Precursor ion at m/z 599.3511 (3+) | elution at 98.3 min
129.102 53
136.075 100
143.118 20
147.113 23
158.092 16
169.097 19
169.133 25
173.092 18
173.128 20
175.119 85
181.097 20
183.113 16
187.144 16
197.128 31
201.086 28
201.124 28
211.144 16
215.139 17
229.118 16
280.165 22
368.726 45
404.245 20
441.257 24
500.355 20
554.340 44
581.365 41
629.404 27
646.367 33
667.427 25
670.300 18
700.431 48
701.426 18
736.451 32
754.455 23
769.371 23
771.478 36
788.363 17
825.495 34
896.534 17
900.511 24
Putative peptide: [+57.0215]-RQVLLSAAEAAEVILR (likely, 65%)
Measured neutral mass: 1795.031 Da
Fragment ions:
129.102 53 ?
136.075 100 ?
143.118 20 ?
147.113 23 ?
158.092 16 y1-NH3
169.097 19 ?
169.133 25 ?
173.092 18 int AE-CO
173.128 20 int LS-CO
175.119 85 y1
181.097 20 ?
183.113 16 int LS-H2O
187.144 16 ?
197.128 31 ?
201.086 28 int AE
201.124 28 int LS
211.144 16 ?
215.139 17 ?
229.118 16 int EV
280.165 22 ?
368.726 45 b6-H2O++
404.245 20 b7-H2O++
441.257 24 b3
500.355 20 y4
554.340 44 b4
581.365 41 ?
629.404 27 y5
646.367 33 ?
667.427 25 b5
670.300 18 ?
700.431 48 y6
701.426 18 ?
736.451 32 b6-H2O
754.455 23 b6
769.371 23 ?
771.478 36 y7
788.363 17 ?
825.495 34 b7
896.534 17 b8
900.511 24 y8

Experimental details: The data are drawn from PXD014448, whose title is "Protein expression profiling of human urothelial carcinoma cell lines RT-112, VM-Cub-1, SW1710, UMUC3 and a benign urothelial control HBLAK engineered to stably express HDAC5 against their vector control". The analysed material came from Homo sapiens. Conditions of this sample: strain: UM-UC-3; material: cultured cells; genotype: empty vector control; health: urothelial carcinoma; medium: DMEM GlutaMAX with 10% fetal calf serum. The digestion used trypsin. Peptides were fragmented with HCD and the spectra were recorded on Q Exactive.